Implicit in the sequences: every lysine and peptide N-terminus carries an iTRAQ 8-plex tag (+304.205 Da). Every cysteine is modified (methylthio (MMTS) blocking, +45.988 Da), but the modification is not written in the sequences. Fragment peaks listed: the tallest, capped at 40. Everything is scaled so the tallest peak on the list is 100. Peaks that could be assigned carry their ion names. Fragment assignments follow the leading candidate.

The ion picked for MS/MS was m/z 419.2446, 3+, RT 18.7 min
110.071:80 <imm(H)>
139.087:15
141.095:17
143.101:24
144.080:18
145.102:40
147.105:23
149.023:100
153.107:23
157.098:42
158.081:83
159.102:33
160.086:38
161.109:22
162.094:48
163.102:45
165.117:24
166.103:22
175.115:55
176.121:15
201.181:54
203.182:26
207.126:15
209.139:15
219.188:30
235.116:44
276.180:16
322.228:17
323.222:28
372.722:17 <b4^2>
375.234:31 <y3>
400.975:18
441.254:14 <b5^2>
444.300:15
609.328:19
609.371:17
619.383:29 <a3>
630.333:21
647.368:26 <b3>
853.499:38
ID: RGEPHVTR
How sure: fairly high
Not ruled out: none
Modifications: only the fixed ones
Molecular formula: C46[13C]7H90N19[15N]O15
Calculated monoisotopic mass: 1254.7100 Da
Share of listed intensity explained: 16%
Cleavages seen: 3 of 7
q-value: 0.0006
Residues whose order the peaks leave open: R1-E3, V6-R8

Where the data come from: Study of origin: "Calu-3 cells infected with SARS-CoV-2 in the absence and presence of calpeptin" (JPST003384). The sample was prepared from Homo sapiens. Digest: trypsin. Acquisition instrument: TripleTOF 5600.